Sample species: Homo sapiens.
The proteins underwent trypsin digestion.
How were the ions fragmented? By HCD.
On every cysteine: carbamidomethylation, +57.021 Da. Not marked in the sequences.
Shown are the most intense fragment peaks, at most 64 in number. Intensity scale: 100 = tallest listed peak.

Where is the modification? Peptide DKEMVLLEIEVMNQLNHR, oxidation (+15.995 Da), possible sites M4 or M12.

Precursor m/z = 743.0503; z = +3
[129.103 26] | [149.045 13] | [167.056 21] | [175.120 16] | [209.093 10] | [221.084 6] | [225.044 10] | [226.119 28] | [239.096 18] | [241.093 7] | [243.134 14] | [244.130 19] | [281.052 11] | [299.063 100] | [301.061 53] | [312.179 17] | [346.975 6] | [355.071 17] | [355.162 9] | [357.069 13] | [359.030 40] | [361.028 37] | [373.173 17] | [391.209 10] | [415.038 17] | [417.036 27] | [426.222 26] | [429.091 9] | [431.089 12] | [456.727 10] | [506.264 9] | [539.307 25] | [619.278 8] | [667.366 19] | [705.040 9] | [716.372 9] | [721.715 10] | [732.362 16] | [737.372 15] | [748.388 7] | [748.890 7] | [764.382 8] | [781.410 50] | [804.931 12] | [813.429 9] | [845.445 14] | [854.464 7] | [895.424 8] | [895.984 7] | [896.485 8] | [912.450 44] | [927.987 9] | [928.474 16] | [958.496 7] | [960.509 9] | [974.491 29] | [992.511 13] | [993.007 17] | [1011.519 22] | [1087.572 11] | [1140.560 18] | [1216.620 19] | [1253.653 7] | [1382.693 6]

M4 bears the modification, and the peptide is DKEM(+15.99)VLLEIEVMNQLNHR. A modification at M4 accounts for y7 at 912.450, b8 at 974.491 and y8 at 1011.519, whereas one at M12 does not.

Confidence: 0.99
Assigned peaks: 781.410 (y6), 912.450 (y7), 974.491 (b8), 226.119 (b2-H2O), 426.222 (y3), 539.307 (y4), 1011.519 (y8), 244.130 (b2), 667.366 (y5), 1216.620 (b10), 1140.560 (y9), 373.173 (b3), 993.007 (y16^2 iso1), 312.179 (y2), 175.120 (y1), 732.362 (b6), 737.372 (precursor-NH3^3), 243.134 (internal LE), 845.445 (b7), 992.511 (y16^2), 804.931 (y13^2), 1087.572 (b9), 721.715 (precursor-CH4SO^3), 391.209 (y6^2), 456.727 (y7^2), 506.264 (y8^2), 927.987 (y15^2), 960.509 (y16-CH4SO^2), 355.162 (b3-H2O), 896.485 (y15-CH4SO^2 iso1), 619.278 (b5), 895.424 (y7-NH3), 764.382 (y6-NH3), 854.464 (y14^2), 1253.653 (y10), 748.890 (y12^2 iso1), 748.388 (y12^2), 895.984 (y15-CH4SO^2), 1382.693 (y11)